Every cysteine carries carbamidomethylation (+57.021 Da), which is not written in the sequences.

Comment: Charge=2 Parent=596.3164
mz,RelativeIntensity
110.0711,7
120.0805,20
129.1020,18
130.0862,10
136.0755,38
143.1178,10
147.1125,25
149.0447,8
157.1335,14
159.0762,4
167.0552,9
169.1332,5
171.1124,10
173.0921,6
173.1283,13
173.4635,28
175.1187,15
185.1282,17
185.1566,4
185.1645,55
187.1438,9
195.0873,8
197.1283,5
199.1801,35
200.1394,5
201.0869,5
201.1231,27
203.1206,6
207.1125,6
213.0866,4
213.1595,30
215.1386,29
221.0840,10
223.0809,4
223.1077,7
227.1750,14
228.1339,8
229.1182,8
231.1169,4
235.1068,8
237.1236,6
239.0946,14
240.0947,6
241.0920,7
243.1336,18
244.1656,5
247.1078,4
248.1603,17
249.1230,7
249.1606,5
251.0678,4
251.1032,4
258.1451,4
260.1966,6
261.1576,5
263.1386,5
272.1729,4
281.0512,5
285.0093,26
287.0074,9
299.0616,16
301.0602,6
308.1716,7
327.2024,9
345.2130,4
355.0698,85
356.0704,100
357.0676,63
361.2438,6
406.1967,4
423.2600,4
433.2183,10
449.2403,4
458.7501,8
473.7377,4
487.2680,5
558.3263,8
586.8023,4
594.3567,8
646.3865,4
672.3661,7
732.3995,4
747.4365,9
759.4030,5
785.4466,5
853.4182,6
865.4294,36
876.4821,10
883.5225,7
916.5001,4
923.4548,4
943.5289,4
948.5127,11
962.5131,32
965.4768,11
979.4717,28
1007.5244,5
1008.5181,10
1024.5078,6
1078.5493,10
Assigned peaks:
mz,ion
147.1125,y1+
260.1966,y2+
423.2600,y3+
865.4294,y7+
433.2183,y7++
979.4717,y8+
1078.5493,y9+
213.1595,b2+
327.2024,b3+
129.1020,y1-H2O+
130.0862,y1-NH3+
185.1645,a2+
406.1967,int EYL
136.0755,immonium Y
Best candidate: IVNPESEYLK
Est. probability: 98%
Other candidates: n/a
Mass error: -0.0 ppm; Backbone bonds with an ion: 6 of 9; Measured neutral mass: 1190.618 Da; Order taken from the database: P4-E7

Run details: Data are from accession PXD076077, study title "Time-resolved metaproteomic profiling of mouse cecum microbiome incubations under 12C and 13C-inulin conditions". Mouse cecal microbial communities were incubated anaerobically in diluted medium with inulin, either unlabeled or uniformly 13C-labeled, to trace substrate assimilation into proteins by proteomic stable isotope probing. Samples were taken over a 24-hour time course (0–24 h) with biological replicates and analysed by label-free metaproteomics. Proteolysis: trypsin. The measurements used Orbitrap Fusion as the mass spectrometer and HCD for fragmentation.